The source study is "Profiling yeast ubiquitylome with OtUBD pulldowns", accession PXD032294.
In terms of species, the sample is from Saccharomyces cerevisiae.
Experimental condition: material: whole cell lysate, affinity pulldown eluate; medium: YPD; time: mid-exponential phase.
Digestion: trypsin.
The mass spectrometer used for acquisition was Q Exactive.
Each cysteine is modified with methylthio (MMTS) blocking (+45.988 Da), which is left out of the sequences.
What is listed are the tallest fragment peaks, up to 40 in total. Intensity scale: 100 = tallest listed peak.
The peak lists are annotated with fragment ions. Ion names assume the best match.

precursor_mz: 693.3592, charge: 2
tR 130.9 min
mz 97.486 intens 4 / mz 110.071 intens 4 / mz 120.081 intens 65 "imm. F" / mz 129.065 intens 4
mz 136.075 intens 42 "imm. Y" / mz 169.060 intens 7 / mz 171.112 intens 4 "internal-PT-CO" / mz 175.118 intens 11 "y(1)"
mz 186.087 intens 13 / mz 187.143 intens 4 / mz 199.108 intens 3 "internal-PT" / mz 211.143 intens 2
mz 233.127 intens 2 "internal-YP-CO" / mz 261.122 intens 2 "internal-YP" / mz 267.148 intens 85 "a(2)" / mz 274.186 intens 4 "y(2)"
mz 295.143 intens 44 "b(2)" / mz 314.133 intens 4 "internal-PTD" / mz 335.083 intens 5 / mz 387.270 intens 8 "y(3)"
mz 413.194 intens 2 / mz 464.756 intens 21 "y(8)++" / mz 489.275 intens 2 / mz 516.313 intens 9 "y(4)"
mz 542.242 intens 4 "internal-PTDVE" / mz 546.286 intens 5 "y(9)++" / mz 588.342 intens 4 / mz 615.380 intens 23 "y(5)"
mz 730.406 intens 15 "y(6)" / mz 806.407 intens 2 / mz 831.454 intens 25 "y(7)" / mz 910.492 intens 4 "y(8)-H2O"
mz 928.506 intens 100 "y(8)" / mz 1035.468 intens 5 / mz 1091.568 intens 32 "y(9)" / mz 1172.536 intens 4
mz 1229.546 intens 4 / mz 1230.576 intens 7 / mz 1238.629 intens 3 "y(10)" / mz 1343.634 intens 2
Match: FFYPTDVEIVR
Estimated confidence: secure
Calculated monoisotopic mass: 1384.7027 Da; Precursor error: +0.8 ppm; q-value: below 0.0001; Taxon: Saccharomyces cerevisiae; Precursor neutral mass: 1384.704 Da